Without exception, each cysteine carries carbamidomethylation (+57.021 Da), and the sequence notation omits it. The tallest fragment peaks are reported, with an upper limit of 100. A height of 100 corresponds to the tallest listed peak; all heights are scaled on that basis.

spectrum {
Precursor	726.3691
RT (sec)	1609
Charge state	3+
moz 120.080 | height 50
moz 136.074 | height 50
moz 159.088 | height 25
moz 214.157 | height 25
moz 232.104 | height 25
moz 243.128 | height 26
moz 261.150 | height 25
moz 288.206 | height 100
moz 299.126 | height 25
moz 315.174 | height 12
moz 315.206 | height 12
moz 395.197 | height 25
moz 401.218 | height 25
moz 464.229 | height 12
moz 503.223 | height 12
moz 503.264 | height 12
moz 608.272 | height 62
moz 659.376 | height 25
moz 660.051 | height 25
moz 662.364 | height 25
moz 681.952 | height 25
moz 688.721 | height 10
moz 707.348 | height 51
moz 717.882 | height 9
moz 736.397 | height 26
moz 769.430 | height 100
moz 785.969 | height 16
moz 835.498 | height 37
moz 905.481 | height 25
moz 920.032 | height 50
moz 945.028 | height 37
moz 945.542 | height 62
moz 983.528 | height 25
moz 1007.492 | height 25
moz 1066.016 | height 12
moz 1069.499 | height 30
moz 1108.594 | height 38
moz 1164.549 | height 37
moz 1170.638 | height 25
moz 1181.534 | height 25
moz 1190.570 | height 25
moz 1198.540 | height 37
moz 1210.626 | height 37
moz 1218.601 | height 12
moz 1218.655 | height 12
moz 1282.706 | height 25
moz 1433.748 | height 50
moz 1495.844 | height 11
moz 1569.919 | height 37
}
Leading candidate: SVRPELSPLETNFVSEMNK
Certainty: 0.90
Elemental formula: C94H153N25O32S | Neutral mass: 2176.085 Da
Fragment ions: 120.080 (F immonium) | 503.223 (y4-H2O) | 608.272 (y5) | 707.348 (y6) | 769.430 (b7) | 1007.492 (b18-NH3++) | 1069.499 (y9) | 1108.594 (b10) | 1181.534 (y10-NH3) | 1198.540 (y10)

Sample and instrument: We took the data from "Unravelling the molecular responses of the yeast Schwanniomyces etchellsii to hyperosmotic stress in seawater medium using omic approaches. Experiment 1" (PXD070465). Sample details: organism: Schwanniomyces etchellsii; strain: CECT 11406; material: yeast cells. For digestion, trypsin was used. Tandem mass spectra were obtained on TripleTOF 6600+.